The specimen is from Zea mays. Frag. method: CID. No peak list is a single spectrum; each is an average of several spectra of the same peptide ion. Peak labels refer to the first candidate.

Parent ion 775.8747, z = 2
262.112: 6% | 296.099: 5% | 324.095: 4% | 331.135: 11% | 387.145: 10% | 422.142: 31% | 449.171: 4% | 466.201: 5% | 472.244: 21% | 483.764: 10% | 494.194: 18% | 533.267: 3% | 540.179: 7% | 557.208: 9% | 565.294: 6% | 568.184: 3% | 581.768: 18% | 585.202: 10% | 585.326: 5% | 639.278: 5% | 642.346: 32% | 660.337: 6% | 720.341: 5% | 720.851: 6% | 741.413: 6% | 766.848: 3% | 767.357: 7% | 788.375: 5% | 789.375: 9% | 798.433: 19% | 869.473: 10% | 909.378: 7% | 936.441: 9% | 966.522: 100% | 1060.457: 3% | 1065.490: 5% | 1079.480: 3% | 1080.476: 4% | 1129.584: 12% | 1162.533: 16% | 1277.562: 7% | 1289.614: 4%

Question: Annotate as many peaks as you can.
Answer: 472.244 is y4 | 585.326 is y5 | 642.346 is y6 | 741.413 is y7 | 798.433 is y8 | 869.473 is y9 | 966.522 is y10 | 483.764 is y10(2+) | 1129.584 is y11 | 565.294 is y11(2+) | 1289.614 is y12 | 262.112 is b2 | 422.142 is b3 | 585.202 is b4 | 909.378 is b8 | 1079.480 is b10 | 557.208 is a4 | 296.099 is internal C(+57.02)Y-28 | 324.095 is internal C(+57.02)Y | 1080.476 is b10+i

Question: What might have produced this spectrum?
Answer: FNC(+57.02)YPAGVGLPEAR, 99%

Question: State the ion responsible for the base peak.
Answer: The peak at m/z 966.522 is the ion y10, which here means the last 10 residues (PAGVGLPEAR), charge 1+.

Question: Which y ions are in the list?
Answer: y4, y5, y6, y7, y8, y9, y10, y11 and y12.

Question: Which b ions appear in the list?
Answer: b2, b3, b4, b8 and b10.